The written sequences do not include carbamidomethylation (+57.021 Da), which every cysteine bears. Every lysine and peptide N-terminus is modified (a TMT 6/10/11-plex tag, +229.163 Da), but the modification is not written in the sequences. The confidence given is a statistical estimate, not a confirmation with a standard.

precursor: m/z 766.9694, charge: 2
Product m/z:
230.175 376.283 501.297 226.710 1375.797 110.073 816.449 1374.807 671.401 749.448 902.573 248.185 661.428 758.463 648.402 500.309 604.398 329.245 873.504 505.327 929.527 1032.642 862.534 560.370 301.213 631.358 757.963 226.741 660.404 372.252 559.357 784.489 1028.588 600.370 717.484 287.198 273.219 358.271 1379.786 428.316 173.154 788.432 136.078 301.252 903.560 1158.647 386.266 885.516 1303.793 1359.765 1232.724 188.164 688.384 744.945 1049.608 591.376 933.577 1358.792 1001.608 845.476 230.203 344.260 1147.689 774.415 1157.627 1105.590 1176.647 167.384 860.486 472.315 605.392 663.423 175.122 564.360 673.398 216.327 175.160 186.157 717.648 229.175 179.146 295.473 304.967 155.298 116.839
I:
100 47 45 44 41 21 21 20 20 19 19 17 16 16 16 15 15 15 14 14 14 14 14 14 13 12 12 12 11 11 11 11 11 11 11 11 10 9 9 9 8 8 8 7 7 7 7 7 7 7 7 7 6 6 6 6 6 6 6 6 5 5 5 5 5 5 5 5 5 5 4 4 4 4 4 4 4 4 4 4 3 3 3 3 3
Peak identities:
376.283  y1 +K
505.327  y2 +E
604.398  y3 +V
717.484  y4 +I
902.573  y6 +GQ
1232.724  y9 +AQM
301.213  b1 +A
372.252  b2 +A
500.309  b3 +Q
631.358  b4 +M
688.384  b5 +G
816.449  b6 +Q
929.527  b7 +I
1028.588  b8 +V
1157.627  b9 +E
358.271  y1-H2O
273.219  a1
344.260  a2
472.315  a3
757.963  parent-H2O²⁺
230.175  whole tag
605.392  y3 isotope
758.463  parent-H2O²⁺ isotope
Sequences that fit:
- AAQMGQIVEK (90%)
Modified residues: only the fixed ones; Chemical formula: C61[13C]8H119N15[15N]2O19S; Theoretical neutral mass: 1531.8798 Da; Intensity explained: 38%; Backbone bonds with an ion: 9 of 9; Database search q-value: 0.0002; Measured neutral mass: 1531.924 Da

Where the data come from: The sample material stems from Arabidopsis thaliana. Conditions of this sample: material: whole seedlings. Peptides were generated by digestion with trypsin. Instrument and fragmentation method: Q Exactive, HCD.